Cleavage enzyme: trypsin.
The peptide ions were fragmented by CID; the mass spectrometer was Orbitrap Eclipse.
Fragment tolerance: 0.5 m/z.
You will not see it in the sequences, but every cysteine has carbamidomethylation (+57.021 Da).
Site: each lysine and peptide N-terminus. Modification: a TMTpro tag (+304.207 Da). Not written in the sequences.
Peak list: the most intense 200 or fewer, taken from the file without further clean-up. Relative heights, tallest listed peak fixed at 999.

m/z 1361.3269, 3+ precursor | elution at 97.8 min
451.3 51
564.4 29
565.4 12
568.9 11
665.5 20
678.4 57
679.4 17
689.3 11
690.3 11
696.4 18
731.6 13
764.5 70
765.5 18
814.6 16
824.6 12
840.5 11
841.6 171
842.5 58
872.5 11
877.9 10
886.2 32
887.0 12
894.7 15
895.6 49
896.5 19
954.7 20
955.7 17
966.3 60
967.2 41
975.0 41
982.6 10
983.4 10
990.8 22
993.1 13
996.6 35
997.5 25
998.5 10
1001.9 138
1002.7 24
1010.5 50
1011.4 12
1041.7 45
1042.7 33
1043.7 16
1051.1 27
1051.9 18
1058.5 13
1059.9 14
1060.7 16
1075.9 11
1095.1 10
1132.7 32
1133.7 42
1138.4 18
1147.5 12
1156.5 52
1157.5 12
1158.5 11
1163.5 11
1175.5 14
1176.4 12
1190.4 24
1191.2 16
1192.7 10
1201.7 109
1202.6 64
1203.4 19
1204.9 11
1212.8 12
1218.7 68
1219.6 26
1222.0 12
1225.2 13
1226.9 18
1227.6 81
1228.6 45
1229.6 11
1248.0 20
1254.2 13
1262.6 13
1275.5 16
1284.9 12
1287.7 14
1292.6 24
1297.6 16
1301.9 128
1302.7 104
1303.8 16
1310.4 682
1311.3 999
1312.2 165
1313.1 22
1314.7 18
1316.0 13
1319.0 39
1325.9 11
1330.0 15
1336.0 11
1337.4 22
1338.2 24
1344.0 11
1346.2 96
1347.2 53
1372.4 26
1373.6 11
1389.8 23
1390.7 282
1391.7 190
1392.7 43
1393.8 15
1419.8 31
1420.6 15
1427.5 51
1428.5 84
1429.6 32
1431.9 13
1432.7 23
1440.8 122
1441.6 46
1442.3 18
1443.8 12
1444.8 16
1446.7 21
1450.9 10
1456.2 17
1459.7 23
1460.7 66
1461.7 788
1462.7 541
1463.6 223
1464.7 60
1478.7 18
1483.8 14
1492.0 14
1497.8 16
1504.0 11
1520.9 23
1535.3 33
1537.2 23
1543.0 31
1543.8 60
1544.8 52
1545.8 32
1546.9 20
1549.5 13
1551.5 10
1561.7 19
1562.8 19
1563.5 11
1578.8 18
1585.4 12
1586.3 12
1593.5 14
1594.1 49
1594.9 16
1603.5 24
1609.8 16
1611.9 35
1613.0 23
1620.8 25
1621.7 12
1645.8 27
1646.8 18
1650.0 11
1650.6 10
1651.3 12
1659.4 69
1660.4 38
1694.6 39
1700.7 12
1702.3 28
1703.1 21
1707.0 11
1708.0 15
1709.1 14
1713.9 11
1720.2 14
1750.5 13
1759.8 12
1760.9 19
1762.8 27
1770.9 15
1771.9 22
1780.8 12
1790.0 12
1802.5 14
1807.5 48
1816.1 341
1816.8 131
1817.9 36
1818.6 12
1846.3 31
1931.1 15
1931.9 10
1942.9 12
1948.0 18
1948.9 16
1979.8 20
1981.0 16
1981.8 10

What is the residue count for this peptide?
31 residues in total.

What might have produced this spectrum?
SSWVMTCAYAPSGNFVACGGLDNMCSIYNLK (prob. 90%)

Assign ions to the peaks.
564.4 [y2]; 678.4 [y3]; 841.6 [y4]; 1041.7 [y6]; 1201.7 [y7]; 1446.7 [y9]; 975.0 [y14++]; 1010.5 [y15++]; 1133.7 [y17++]; 1311.3 [y21++]; 1428.5 [y23++]; 764.5 [b4]; 895.6 [b5]; 996.6 [b6]; 1156.5 [b7]; 1227.6 [b8]; 1390.7 [b9]; 1461.7 [b10]; 1645.8 [b12]; 1816.1 [b30++]; 1001.9 [y15-NH3++ or y15-H2O++]; 565.4 [y2 M+1]; 679.4 [y3 M+1]; 765.5 [b4 M+1]; 842.5 [y4 M+1]; 896.5 [b5 M+1]; 997.5 [b6 M+1]; 1042.7 [y6 M+1]; 1157.5 [b7 M+1]; 1202.6 [y7 M+1]; 1228.6 [b8 M+1]; 1391.7 [b9 M+1]; 1462.7 [b10 M+1]; 1646.8 [b12 M+1]

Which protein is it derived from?
Guanine nucleotide-binding protein G(I)/G(S)/G(T) subunit beta-3 (GNB3, P16520), residues 97 to 127.

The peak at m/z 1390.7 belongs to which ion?
m/z 1390.7 is identified as b9, representing the first 9 residues (SSWVMTCAY), charge 1+.

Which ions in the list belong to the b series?
b4, b5, b6, b7, b8, b9, b10, b12 and b30.

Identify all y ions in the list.
y2, y3, y4, y6, y7, y9, y14, y15, y17, y21 and y23.